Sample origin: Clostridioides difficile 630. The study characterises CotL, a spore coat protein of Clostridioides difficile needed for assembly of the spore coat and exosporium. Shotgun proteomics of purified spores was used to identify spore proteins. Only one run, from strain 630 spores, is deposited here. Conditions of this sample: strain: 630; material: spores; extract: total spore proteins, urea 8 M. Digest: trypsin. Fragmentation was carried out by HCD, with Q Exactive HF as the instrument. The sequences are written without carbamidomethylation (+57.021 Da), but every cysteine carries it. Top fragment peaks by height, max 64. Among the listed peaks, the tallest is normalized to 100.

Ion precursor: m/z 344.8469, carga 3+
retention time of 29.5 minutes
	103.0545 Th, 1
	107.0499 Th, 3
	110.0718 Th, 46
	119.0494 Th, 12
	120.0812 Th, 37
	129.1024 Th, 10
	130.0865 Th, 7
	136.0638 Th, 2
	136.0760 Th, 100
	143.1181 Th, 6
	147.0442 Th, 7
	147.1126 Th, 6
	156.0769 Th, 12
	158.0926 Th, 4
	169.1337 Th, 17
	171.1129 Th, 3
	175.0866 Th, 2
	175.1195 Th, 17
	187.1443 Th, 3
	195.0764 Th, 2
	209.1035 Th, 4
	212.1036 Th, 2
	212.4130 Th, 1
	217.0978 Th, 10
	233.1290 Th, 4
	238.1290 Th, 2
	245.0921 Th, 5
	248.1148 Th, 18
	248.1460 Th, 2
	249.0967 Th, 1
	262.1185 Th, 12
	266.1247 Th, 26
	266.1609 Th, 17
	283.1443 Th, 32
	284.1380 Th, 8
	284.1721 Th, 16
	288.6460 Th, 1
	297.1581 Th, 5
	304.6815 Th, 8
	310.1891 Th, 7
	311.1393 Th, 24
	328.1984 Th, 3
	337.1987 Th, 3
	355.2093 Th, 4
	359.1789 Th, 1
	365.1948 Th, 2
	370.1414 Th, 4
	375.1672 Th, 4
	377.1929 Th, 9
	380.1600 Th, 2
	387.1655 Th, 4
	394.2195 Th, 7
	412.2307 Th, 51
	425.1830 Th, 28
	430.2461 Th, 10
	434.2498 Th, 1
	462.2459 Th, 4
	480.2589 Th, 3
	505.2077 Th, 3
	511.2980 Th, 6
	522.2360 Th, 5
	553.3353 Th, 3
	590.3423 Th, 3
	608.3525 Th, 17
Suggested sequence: YFNPVGAHK
Estimated confidence: 99%
Elemental formula: C49H69N13O12
Mass error: +0.0 ppm
Taxon: Clostridioides difficile
Order not fixed by the main ion series: Y1-F2
Peak assignments:
- 136.0760: imm Y
- 412.2307: y4
- 110.0718: imm H
- 120.0812: imm F
- 283.1443: a2
- 425.1830: b3
- 266.1247: internal GAH
- 311.1393: b2
- 608.3525: y6
- 266.1609: y2-H2O
- 284.1721: y2
- 262.1185: internal FN
- 129.1024: y1-H2O
- 304.6815: y6²⁺
- 130.0865: y1-NH3
- 394.2195: y4-H2O
- 147.1126: y1
- 511.2980: y5
- 522.2360: b4
- 209.1035: internal AH
- 462.2459: internal PVGAH
- 355.2093: y3
- 505.2077: b4-NH3
- 337.1987: y3-H2O
- 212.1036: internal NP
- 365.1948: internal VGAH